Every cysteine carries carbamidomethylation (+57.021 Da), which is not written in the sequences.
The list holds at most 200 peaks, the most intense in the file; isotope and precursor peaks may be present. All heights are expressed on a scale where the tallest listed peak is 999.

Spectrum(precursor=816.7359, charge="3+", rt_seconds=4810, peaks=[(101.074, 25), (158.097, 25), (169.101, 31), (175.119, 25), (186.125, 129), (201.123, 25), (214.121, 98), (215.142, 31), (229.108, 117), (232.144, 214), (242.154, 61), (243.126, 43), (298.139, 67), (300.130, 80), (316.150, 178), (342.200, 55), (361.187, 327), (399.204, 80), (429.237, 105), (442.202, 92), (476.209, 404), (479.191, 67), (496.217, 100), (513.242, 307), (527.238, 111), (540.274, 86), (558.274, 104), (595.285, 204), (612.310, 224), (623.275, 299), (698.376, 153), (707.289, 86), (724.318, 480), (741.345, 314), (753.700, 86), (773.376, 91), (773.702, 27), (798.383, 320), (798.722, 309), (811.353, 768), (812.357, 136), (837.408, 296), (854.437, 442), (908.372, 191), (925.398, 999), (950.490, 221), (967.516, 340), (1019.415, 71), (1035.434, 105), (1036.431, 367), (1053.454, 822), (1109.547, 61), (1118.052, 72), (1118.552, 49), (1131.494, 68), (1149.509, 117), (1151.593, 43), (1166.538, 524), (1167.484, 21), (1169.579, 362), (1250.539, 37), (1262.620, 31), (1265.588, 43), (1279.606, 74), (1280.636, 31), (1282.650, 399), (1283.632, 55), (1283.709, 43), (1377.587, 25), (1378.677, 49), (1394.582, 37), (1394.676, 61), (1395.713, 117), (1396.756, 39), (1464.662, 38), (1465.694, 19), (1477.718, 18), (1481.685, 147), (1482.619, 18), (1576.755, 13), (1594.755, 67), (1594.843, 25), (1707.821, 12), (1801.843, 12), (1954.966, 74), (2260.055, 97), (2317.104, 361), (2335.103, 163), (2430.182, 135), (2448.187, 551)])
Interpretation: NVNNAVEILSDILQNSTFDEGR [0.99]
Modifications: none
Calculated monoisotopic mass: 2447.1928 Da
Error: -2.8 ppm
Backbone bonds with an ion: 19 of 21
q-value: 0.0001
Precursor neutral mass: 2447.186 Da
Peak assignments: 175.12 y1, 232.14 y2, 361.19 y3, 476.21 y4, 623.28 y5, 724.32 y6, 811.35 y7, 925.40 y8, 1053.45 y9, 527.24 y9^2, 1166.54 y10, 1279.61 y11, 1394.68 y12, 1481.69 y13, 1594.76 y14, 1707.82 y15, 1118.05 y20^2, 214.12 b2, 442.20 b4, 513.24 b5, 612.31 b6, 741.35 b7, 854.44 b8, 967.52 b9, 1169.58 b11, 1282.65 b12, 707.29 y6-NH3, 908.37 y8-NH3, 1035.43 y9-H2O, 1036.43 y9-NH3, 1149.51 y10-NH3, 1262.62 y11-NH3, 1464.66 y13-NH3, 1576.76 y14-H2O, 1109.55 y20-NH3^2, 2317.10 y21-NH3, 496.22 b5-NH3, 595.29 b6-NH3, 837.41 b8-NH3, 950.49 b9-NH3, 1954.97 b18-H2O, 186.13 a2, 2448.19 precursor, 201.12 internal LS, 298.14 internal LSD-H2O, 300.13 internal NNA, 316.15 internal LSD, 342.20 internal VEI, 812.36 y7 M+1, 1118.55 y20^2 M+1

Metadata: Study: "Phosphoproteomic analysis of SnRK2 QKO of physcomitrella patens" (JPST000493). Sample details: organism: Physcomitrella patens. Proteins were subjected to digestion with trypsin. Instrument | TripleTOF 5600.